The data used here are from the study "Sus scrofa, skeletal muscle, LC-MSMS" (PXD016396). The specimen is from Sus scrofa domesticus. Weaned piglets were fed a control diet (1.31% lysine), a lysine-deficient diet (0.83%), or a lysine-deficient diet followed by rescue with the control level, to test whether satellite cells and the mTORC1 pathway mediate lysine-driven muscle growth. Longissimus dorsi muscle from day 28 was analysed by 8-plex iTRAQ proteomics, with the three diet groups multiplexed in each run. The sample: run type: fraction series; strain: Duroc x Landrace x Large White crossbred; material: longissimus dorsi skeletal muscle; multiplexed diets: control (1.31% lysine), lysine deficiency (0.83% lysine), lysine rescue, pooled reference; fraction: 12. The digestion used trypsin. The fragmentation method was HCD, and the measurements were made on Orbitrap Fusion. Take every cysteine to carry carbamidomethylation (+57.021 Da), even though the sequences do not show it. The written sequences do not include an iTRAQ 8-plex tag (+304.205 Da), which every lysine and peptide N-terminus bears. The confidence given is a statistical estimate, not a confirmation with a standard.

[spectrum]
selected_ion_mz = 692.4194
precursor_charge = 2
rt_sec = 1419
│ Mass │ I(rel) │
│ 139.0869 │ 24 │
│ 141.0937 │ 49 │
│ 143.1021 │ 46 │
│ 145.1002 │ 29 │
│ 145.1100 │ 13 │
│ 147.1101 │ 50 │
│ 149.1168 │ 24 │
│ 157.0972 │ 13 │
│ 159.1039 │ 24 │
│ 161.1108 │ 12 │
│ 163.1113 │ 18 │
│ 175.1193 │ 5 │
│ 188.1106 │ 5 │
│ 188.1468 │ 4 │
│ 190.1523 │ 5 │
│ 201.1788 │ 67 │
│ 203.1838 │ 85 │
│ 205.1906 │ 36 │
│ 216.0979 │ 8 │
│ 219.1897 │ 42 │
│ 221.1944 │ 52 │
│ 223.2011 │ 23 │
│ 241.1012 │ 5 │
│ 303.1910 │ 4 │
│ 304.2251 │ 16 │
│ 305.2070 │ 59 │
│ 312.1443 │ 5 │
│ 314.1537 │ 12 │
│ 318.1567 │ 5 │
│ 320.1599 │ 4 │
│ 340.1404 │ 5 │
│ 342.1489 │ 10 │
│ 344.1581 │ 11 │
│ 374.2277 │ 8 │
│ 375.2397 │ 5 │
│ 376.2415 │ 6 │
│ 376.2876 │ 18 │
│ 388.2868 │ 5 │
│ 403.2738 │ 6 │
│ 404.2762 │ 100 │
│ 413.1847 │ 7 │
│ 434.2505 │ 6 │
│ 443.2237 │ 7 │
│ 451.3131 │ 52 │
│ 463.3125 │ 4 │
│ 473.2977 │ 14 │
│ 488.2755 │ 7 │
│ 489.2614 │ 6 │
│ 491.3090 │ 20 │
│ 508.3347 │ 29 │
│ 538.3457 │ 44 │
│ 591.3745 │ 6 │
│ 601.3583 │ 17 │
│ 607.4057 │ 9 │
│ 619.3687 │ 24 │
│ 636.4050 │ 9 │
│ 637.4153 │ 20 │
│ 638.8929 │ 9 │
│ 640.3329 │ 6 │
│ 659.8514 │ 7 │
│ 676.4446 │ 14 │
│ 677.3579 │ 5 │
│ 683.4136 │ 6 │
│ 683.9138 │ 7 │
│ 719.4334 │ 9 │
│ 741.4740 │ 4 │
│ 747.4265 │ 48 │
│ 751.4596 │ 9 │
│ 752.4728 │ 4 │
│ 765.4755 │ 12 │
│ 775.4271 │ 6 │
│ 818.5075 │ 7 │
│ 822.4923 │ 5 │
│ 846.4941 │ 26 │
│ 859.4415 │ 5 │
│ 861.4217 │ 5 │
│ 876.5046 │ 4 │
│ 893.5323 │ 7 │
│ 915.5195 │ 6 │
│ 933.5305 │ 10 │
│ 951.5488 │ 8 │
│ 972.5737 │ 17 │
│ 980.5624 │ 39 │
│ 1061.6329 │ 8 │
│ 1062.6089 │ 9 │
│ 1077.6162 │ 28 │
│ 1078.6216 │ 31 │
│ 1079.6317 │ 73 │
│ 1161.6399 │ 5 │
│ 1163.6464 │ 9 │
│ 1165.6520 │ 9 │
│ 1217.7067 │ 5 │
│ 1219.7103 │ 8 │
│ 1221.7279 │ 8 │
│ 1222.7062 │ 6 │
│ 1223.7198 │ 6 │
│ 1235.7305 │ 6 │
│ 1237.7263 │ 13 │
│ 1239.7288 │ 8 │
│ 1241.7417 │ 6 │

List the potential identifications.
  VSQQVSK, probability 99%

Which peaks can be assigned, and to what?
376.29 a1, 404.28 b1, 443.22 int SQQV, 451.31 y1, 463.31 a2, 473.30 b2-H2O, 491.31 b2, 538.35 y2, 591.37 a3, 601.36 b3-H2O, 619.37 b3, 637.42 y3, 683.41 parent-H2O++, 683.91 parent-NH3++, 719.43 a4, 747.43 b4, 765.48 y4, 846.49 b5, 876.50 y5-NH3, 893.53 y5, 915.52 b6-H2O, 933.53 b6, 980.56 y6

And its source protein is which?
Nebulin isoform 3 (A0A481BBQ7), residues 158 to 164; it is shared, with other genes numbering 20.

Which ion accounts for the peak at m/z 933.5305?
What appears at m/z 933.5305 is b6, namely the first 6 residues (VSQQVS), charge 1+.

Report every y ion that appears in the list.
y1, y2, y3, y4, y5 and y6.

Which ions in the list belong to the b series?
b1, b2, b3, b4, b5 and b6.